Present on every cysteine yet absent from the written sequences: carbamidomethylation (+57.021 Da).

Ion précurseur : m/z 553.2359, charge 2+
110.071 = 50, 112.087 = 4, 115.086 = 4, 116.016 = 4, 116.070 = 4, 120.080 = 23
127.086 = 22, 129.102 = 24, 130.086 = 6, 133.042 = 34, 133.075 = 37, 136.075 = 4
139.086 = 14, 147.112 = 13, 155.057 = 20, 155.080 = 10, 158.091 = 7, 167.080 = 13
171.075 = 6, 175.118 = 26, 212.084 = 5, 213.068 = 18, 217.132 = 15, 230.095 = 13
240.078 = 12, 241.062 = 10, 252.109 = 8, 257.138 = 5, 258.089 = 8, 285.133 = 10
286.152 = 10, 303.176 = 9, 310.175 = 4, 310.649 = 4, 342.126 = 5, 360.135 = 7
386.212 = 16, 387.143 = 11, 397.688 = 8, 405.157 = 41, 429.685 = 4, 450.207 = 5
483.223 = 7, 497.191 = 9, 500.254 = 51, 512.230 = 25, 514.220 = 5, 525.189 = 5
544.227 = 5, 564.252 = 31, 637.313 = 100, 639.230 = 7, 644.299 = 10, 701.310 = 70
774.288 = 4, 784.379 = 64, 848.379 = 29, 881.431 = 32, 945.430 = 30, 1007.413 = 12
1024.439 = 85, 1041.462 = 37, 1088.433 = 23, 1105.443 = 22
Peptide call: CPFHNM[+15.9949]QR, 99%
Formula: C45H68N16O13S2 | Calculated monoisotopic mass: 1104.4593 Da | Precursor error: -1.9 ppm | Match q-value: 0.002 | Order taken from the database: none
What each peak is: 110.071 imm. H, 112.087 imm. R-NH3, 120.080 imm. F, 133.042 a1, 158.091 y1-NH3, 175.118 y1, 230.095 a2, 240.078 b2-H2O, 258.089 b2, 286.152 y2-NH3, 303.176 y2, 386.212 y3-CH4SO, 387.143 b3-H2O, 405.157 b3, 450.207 y3, 500.254 y4-CH4SO, 544.227 parent-H2O^2, 564.252 y4, 637.313 y5-CH4SO, 639.230 b5-NH3, 701.310 y5, 784.379 y6-CH4SO, 848.379 y6, 881.431 y7-CH4SO, 945.430 y7

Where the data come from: The protease here was trypsin. The spectra were recorded on Q Exactive. Processing: isotope clusters collapsed and converted to charge 1; other peaks left as measured.